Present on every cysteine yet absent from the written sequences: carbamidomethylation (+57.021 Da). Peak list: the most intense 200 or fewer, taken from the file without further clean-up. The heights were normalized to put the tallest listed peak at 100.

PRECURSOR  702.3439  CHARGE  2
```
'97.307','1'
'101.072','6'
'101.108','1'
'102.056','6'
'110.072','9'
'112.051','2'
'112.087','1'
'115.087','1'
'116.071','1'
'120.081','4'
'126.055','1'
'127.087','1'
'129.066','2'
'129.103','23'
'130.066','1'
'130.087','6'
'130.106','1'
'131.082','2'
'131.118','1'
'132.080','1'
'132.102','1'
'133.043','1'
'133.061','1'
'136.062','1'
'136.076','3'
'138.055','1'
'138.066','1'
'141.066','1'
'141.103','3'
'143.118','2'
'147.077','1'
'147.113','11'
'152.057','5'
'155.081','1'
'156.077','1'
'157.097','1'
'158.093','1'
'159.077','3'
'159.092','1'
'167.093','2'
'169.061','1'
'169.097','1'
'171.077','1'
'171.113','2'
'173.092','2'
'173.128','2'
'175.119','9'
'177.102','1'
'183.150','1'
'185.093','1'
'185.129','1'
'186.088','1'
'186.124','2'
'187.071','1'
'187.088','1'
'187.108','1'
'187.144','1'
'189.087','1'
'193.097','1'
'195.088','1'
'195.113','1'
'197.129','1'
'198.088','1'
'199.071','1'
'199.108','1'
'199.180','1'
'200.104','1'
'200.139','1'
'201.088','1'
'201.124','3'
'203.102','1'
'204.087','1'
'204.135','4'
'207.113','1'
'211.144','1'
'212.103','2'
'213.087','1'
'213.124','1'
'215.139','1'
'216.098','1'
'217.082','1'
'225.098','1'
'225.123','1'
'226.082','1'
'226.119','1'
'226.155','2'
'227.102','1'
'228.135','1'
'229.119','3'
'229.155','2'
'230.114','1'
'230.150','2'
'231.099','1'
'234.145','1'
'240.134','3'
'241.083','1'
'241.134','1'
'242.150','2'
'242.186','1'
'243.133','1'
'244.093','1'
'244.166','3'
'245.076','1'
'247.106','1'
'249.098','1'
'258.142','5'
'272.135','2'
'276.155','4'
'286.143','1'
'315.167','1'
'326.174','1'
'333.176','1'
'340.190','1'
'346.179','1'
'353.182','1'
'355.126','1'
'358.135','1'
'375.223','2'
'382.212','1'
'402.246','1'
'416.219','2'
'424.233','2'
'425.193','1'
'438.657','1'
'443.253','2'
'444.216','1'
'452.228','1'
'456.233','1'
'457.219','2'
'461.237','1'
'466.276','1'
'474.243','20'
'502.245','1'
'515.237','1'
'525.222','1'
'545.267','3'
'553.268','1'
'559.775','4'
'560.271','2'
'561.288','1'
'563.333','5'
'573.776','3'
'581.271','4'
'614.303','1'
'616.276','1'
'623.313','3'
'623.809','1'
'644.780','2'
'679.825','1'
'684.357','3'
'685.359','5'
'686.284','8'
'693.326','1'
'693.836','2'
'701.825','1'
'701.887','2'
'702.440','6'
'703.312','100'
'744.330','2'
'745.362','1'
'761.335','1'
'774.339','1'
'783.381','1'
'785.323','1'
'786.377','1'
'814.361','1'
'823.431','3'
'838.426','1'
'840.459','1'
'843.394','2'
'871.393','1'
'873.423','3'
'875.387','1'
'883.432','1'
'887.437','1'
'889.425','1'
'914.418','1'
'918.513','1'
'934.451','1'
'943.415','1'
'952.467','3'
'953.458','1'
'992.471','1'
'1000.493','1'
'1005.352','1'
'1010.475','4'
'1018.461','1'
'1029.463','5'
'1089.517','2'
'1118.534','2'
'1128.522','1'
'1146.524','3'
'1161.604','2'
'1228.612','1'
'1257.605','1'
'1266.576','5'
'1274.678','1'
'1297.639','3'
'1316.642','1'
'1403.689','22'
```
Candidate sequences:
1. SAVGHEYVADVEK (0.99)
Modifications: none; Chemical formula: C61H94N16O22; Monoisotopic mass: 1402.6729 Da; Precursor error: +0.3 ppm; Matched intensity: 31%; Cleavages seen: 11 of 12; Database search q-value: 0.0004; Organism: Mus musculus
Explained peaks:
147.113 y1
276.155 y2
375.223 y3
561.288 y5
823.431 y7
952.467 y8
1089.517 y9
545.267 y9(2+)
1146.524 y10
573.776 y10(2+)
623.313 y11(2+)
1316.642 y12
159.077 b2
258.142 b3
315.167 b4
452.228 b5
581.271 b6
744.330 b7
843.394 b8
1029.463 b10
515.237 b10(2+)
1128.522 b11
129.103 y1-18
130.087 y1-17
934.451 y8-18
614.303 y11-18(2+)
141.066 b2-18
240.134 b3-18
131.082 a2
230.150 a3
424.233 a5
693.326 parent-18(2+)
693.836 parent-17(2+)
1403.689 parent
228.135 int(AVG)
101.108 imm(K)
102.056 imm(E)
110.072 imm(H)
136.076 imm(Y)
130.106 y1-18 M+1
623.809 y11(2+) M+1

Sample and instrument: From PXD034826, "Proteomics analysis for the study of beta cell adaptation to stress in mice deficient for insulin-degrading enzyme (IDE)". Taxonomy: Mus musculus. Conditions of this sample: strain: NOD; material: pancreatic islets. Proteins were digested with trypsin. Recorded on timsTOF. Charge deconvolution was applied to those fragments whose charge was readable.